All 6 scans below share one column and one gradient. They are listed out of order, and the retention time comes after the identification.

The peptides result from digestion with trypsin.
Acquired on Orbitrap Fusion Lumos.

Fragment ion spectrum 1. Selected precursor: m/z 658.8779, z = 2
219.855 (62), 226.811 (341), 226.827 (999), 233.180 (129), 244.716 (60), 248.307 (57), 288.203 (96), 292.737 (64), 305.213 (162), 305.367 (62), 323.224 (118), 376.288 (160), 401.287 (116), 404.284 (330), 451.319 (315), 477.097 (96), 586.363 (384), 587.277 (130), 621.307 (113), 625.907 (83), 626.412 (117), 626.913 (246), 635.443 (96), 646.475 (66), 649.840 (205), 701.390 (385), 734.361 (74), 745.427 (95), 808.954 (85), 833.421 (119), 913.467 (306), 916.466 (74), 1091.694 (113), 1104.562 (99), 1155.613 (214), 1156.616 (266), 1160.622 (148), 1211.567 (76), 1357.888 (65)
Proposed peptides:
#1 [+304.2071]-VPDN[+0.9840]ANIIR - 95%
#2 [+304.2071]-VPDNAN[+0.9840]IIR - 5%
Same sequence; the site is what is uncertain.
Annotated peaks, assuming the first: 701.390 (y6), 586.363 (y5), 404.284 (b1), 913.467 (y8), 305.213 (cleaved tag), 376.288 (a1), 401.287 (y3), 288.203 (y2), 916.466 (b6)
RT (min): 56.2

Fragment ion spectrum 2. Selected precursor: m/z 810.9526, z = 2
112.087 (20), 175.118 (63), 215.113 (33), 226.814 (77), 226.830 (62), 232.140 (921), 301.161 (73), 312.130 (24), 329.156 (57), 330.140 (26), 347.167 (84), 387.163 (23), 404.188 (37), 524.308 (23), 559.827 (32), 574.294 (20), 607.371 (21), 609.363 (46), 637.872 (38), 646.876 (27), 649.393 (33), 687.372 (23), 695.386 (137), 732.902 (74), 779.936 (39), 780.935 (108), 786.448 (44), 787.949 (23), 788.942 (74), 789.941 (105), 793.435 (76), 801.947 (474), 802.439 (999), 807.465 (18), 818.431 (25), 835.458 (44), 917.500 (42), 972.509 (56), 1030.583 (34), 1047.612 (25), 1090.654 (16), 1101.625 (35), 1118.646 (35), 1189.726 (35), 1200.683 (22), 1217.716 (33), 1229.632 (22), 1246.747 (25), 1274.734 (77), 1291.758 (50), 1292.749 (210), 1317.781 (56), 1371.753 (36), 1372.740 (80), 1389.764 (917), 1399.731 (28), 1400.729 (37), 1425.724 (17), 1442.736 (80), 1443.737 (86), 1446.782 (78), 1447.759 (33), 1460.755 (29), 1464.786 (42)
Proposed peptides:
#1 [+304.2071]-STRGEVLAVGN[+0.9840]GR - 99%
Annotated peaks: 802.439 (parent-NH3++), 232.140 (y2), 1389.764 (b11), 801.947 (parent-H2O++), 695.386 (b11++), 347.167 (y3), 1372.740 (b11-NH3), 1446.782 (b12), 1274.734 (b10), 175.118 (y1), 329.156 (y3-H2O), 972.509 (y10), 609.363 (b9++), 786.448 (y8), 835.458 (b5), 917.500 (b6-NH3), 637.872 (b10++), 404.188 (y4), 1371.753 (b11-H2O), 1189.726 (a9), 1101.625 (b8-NH3), 1118.646 (b8), 1030.583 (b7-NH3), 649.393 (b3), 215.113 (y2-NH3), 1217.716 (b9), 559.827 (b8++), 330.140 (y3-NH3), 818.431 (b5-NH3), 1047.612 (b7), 1246.747 (a10), 524.308 (b7++), 687.372 (y7), 387.163 (y4-NH3), 1200.683 (b9-NH3), 112.087 (immonium R-NH3), 574.294 (y6), 807.465 (a5), 1090.654 (a8)
RT (min): 41.4

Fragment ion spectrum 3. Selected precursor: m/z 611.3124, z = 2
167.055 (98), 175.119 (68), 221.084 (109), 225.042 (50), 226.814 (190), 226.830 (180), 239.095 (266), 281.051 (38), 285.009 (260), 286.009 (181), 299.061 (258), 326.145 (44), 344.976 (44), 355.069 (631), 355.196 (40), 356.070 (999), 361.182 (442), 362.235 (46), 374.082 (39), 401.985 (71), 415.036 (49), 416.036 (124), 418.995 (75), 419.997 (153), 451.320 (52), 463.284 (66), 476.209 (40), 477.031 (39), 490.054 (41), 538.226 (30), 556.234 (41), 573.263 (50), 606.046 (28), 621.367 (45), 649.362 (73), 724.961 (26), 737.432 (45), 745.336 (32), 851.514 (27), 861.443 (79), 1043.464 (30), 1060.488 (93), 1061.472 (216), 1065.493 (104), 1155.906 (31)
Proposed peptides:
#1 [+304.2071]-GTWPN[+0.9840]GER - 99%
Annotated peaks: 361.182 (y3), 861.443 (b5), 649.362 (b3), 175.119 (y1), 463.284 (b2), 573.263 (y5), 362.235 (b1), 621.367 (a3), 556.234 (y5-NH3), 476.209 (y4)
RT (min): 44.0

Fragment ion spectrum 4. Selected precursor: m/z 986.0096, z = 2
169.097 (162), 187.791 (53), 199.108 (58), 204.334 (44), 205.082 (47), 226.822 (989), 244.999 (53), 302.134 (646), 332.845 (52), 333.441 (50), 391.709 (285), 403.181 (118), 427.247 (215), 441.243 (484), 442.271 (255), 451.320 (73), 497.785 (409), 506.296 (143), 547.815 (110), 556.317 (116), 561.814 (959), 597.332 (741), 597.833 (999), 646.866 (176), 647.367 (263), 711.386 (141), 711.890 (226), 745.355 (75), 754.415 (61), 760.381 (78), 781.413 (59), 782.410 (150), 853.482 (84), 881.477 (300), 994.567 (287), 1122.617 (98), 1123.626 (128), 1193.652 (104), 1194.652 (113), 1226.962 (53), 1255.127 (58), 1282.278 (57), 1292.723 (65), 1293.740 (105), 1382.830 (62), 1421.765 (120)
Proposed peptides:
#1 [+304.2071]-HGGPEVLQAVEFTPAD - 99%
Annotated peaks: 597.833 (b9++ isotope), 561.814 (b8++), 597.332 (b9++), 302.134 (y3), 881.477 (b6), 994.567 (b7), 647.367 (b10++ isotope), 442.271 (b1), 711.890 (b11++ isotope), 646.866 (b10++), 169.097 (internal PA), 782.410 (b5), 711.386 (b11++), 1123.626 (b8 isotope), 1421.765 (b11), 403.181 (y4), 556.317 (b3), 1194.652 (b9 isotope), 1193.652 (b9), 1122.617 (b8), 853.482 (a6), 1292.723 (b10), 754.415 (a5), 199.108 (internal TP), 205.082 (y2)
RT (min): 73.6

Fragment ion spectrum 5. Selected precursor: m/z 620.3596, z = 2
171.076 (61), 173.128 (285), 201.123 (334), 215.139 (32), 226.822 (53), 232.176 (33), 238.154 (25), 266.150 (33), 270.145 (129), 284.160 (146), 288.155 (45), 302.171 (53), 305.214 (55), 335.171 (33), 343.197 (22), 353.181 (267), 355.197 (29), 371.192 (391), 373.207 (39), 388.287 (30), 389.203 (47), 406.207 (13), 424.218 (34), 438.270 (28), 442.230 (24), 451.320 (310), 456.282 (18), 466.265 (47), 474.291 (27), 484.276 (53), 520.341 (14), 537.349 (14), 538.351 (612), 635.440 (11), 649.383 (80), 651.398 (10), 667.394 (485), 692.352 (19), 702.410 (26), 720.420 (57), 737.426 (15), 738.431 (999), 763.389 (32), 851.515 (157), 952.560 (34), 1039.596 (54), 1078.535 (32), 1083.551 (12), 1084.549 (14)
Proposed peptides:
#1 SISTIAESK[+304.2071] - 99%
Annotated peaks: 738.431 (y4), 538.351 (y2), 667.394 (y3), 371.192 (b4-H2O), 201.123 (b2), 451.320 (y1), 173.128 (a2), 851.515 (y5), 284.160 (internal IST-H2O), 270.145 (b3-H2O), 649.383 (y3-H2O), 720.420 (y4-H2O), 305.214 (cleaved tag), 1039.596 (y7), 484.276 (b5-H2O), 302.171 (internal IST), 389.203 (b4), 288.155 (b3), 373.207 (internal STIA), 952.560 (y6), 215.139 (internal TI), 520.341 (y2-H2O)
RT (min): 45.8

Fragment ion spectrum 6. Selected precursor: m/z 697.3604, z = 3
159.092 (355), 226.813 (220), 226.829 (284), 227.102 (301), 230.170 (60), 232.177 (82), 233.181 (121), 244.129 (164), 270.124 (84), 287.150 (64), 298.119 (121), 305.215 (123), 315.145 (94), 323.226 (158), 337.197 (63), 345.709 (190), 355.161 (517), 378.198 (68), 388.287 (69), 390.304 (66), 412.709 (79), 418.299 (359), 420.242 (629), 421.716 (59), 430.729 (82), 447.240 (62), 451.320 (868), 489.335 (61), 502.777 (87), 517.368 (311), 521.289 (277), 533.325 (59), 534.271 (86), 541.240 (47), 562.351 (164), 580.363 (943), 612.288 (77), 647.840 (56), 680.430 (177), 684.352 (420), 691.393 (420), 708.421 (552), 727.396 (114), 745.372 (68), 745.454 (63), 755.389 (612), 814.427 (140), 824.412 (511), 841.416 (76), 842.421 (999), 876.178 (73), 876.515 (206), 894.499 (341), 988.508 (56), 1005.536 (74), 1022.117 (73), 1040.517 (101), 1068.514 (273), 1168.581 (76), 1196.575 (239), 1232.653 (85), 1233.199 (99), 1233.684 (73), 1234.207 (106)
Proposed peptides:
#1 [+304.2071]-N[+0.9840]TYASPEQWQEK[+304.2071] - 99%
Annotated peaks: 842.421 (b5), 580.363 (y2), 451.320 (y1), 420.242 (b1), 755.389 (b4), 708.421 (y3), 355.161 (internal PEQ), 824.412 (b5-H2O), 684.352 (b3), 691.393 (y3-NH3), 159.092 (immonium W), 894.499 (y4), 227.102 (internal PE), 521.289 (b2), 1068.514 (b7), 1196.575 (b8), 345.709 (y3-H2O++), 562.351 (y2-H2O), 814.427 (a5), 305.215 (cleaved tag), 727.396 (a4), 1040.517 (a7), 315.145 (internal QW), 502.777 (y5-H2O++), 1168.581 (a8), 1005.536 (y5-NH3), 287.150 (internal QW-CO), 541.240 (internal PEQW)
RT (min): 57.9